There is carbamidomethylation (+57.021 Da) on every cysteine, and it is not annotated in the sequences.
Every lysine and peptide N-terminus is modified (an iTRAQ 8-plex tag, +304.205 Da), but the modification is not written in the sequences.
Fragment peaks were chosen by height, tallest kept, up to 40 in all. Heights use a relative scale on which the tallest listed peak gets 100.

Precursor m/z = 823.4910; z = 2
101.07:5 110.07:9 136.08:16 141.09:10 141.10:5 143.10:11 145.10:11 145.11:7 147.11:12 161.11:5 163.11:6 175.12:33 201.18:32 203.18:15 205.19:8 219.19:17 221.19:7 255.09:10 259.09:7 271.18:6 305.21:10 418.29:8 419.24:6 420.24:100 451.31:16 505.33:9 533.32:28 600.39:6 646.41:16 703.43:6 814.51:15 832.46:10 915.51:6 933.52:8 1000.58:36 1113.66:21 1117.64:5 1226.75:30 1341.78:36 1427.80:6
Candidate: DLLGETLAQLIR
Confidence in the match: 0.99
PTMs: only the fixed ones
Error: -2.6 ppm
Explained intensity: 62%
Bond coverage: 9 of 11
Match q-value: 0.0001
Order taken from the database: Q9-I11
Interpreted peaks:
y1 +R	175.12
y5	600.39
y7 +TL	814.51
y9 +GE	1000.58
y10 +L	1113.66
y11 +L	1226.75
b1 +D	420.24
b2 +L	533.32
b3 +L	646.41
b4 +G	703.43
b5 +E	832.46
b6 +T	933.52
b8 +LA	1117.64
y2-NH3	271.18
b6-H2O	915.51
b10-NH3	1341.78
a2	505.33
imm. Q	101.07

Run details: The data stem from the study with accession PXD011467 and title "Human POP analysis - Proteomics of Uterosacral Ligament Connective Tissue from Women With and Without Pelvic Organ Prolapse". This sample is of Homo sapiens origin. Conditions of this sample: material: uterosacral ligament connective tissue. Cleaved with trypsin. The mass spectrometer used for acquisition was Q Exactive.